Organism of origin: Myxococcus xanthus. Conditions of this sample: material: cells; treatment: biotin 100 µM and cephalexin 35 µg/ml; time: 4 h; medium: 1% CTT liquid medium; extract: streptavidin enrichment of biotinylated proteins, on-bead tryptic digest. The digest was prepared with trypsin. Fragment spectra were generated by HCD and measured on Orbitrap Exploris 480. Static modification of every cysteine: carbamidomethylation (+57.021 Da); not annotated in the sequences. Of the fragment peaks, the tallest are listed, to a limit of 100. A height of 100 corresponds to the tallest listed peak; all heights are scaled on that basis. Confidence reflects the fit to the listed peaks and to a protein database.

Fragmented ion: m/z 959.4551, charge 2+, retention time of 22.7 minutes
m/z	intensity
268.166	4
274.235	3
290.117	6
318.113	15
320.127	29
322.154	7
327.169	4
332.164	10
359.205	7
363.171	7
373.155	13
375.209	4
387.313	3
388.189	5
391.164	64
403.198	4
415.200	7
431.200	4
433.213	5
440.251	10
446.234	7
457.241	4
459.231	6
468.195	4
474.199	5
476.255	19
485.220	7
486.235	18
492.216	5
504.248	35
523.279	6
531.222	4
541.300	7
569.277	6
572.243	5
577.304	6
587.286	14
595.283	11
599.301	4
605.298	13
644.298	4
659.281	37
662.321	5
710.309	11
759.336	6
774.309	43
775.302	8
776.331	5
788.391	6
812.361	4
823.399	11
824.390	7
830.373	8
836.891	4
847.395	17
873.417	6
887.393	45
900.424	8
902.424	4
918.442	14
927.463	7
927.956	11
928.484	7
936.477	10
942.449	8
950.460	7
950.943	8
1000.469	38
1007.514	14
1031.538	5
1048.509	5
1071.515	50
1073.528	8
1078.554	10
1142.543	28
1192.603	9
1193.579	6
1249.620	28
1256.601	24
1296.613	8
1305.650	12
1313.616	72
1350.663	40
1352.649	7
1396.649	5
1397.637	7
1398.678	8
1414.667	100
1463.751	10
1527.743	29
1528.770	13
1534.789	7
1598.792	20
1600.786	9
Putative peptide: TAM(+15.99)ALTGNAALLDSSYM(+15.99)R - 0.99
Precursor error: -0.8 ppm
Matched intensity: 83%
Backbone bonds with an ion: 15 of 17
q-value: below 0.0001
Measured neutral mass: 1916.896 Da
Peak assignments: 1414.667 y(13)+ | 1313.616 y(12)+ | 391.164 b(4)+ | 1071.515 y(9)+ | 887.393 y(7)+ | 774.309 y(6)+ | 1350.663 y(13)-CH4SO+ | 1000.469 y(8)+ | 659.281 y(5)+ | 504.248 b(5)+ | 320.127 b(3)+ | 1527.743 y(14)+ | 1142.543 y(10)+ | 1249.620 y(12)-CH4SO+ | 1256.601 y(11)+ | 1598.792 y(15)+ | 476.255 a(5)+ | 486.235 b(5)-H2O+ | 847.395 b(9)+ | 918.442 b(10)+ | 587.286 b(6)-H2O+ | 1007.514 y(9)-CH4SO+ | 373.155 b(4)-H2O+ | 605.298 b(6)+ | 823.399 y(7)-CH4SO+ | 595.283 y(5)-CH4SO+ | 710.309 y(6)-CH4SO+ | 927.956 precursor-CH4SO++ isotope | 1463.751 y(14)-CH4SO+ | 440.251 b(5)-CH4SO+ | 1078.554 y(10)-CH4SO+ | 332.164 int(M(+15.99)AL) | 936.477 y(8)-CH4SO+ | 1192.603 y(11)-CH4SO+ | 900.424 b(10)-H2O+ | 830.373 b(9)-NH3+ | 950.943 precursor-NH3++ | 1296.613 y(12)-NH3+ | 1397.637 y(13)-NH3+ | 1534.789 y(15)-CH4SO+ | 322.154 y(2)+ | 541.300 b(6)-CH4SO+ | 485.220 y(3)+ | 363.171 a(4)+ | 950.460 precursor-H2O++ | 927.463 precursor-CH4SO++ | 290.117 int(AM(+15.99)A) | 759.336 b(8)-NH3+ | 577.304 a(6)+ | 873.417 y(16)++ | 572.243 y(4)+ | 1396.649 y(13)-H2O+ | 433.213 int(M(+15.99)ALT) | 1031.538 b(11)+ | 662.321 b(7)+ | 644.298 b(7)-H2O+ | 327.169 b(4)-CH4SO+ | 468.195 y(3)-NH3+ | 403.198 int(AM(+15.99)AL)